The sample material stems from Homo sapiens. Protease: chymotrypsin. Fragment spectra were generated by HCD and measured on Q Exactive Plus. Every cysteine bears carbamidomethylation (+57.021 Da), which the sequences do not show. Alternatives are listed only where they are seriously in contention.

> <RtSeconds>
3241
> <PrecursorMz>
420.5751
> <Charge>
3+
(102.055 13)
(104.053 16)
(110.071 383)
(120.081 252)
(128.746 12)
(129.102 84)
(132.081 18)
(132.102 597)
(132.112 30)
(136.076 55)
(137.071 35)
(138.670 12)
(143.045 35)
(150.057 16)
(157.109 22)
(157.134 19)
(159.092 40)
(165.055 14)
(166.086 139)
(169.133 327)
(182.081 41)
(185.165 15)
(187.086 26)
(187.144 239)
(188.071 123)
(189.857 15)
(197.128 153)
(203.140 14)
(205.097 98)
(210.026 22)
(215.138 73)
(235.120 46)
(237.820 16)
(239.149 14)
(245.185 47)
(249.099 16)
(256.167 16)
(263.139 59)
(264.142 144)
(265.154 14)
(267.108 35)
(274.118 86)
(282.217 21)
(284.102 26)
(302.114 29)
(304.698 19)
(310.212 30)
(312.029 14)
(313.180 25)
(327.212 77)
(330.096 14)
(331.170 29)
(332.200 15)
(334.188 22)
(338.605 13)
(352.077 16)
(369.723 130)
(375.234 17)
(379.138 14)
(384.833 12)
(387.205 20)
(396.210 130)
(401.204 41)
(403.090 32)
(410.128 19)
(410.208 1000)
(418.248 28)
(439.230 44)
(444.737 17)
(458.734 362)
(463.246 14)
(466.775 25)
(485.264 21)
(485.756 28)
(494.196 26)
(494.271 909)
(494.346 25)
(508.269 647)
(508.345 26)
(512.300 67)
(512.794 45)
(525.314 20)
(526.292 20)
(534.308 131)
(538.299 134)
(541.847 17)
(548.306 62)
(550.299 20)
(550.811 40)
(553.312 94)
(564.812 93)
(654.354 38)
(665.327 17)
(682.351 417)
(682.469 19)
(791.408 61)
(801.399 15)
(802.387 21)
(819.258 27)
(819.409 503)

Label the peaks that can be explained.
132.102: y1+ +L
245.185: y2+ +L
327.212: b3+ +RVA
553.312: b5+ +PE
682.351: b6+ +E
819.409: b7+ +H
410.208: b7++
458.734: b8++ +P
508.269: b9++ +V
564.812: b10++ +L
239.149: b2-NH3+
120.081: b2-NH3++
665.327: b6-NH3+
801.399: b7-H2O+
802.387: b7-NH3+
401.204: b7-H2O++
525.314: a5+
654.354: a6+
169.133: internal PV-CO
197.128: internal PV
235.120: internal HP
249.099: internal EH-H2O
267.108: internal EH
310.212: internal PVL
334.188: internal HPV
102.055: imm. E
110.071: imm. H

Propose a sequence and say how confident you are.
  RVAPEEHPVLL | very high

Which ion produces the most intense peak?
The ion b7++ gives the peak at m/z 410.208; it corresponds to the first 7 residues (RVAPEEH), charge 2+.